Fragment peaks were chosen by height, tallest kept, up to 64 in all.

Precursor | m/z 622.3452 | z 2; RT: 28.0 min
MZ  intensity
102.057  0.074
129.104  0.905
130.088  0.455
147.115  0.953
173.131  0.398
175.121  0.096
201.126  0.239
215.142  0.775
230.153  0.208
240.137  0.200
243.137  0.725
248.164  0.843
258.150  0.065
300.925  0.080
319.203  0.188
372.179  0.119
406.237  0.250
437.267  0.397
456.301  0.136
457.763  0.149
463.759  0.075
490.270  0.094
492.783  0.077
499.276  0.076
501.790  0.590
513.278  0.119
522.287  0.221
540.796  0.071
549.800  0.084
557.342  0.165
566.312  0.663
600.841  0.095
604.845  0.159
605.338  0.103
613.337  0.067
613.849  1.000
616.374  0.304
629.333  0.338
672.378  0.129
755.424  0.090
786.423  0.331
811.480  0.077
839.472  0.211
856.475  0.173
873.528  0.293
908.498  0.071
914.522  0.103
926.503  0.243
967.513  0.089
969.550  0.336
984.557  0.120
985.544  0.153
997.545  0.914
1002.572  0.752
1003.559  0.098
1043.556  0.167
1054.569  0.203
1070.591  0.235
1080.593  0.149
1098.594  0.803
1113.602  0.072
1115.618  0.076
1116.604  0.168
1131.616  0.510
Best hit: TVEKNDTPAIR (0.90)
Chemical formula: C52H90N16O19
Monoisotopic mass: 1242.6568 Da
Precursor error: +15.3 ppm
Explained intensity: 13%
Protein: Large ribosomal subunit protein uL30 (rpmD, A0A1D2L5G8)
Residues: 35-45
Protein's organism: Brochothrix thermosphacta
Measured neutral mass: 1242.676 Da
Termini: one end was not made by the enzyme
Explained peaks:
102.06 → imm. E
173.13 → a2
175.12 → y1
201.13 → b2
456.30 → y4
457.76 → y8++
513.28 → y9-H2O++
522.29 → y9++
557.34 → y5
613.34 → p-H2O++
672.38 → y6
786.42 → y7
914.52 → y8
1043.56 → y9

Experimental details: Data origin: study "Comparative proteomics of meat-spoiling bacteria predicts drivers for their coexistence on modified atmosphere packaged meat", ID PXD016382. Experimental condition: material: bacterial cells; medium: meat simulation medium; time: exponential growth phase. The proteins underwent trypsin digestion. The measurements used Q Exactive HF-X as the mass spectrometer and HCD for fragmentation.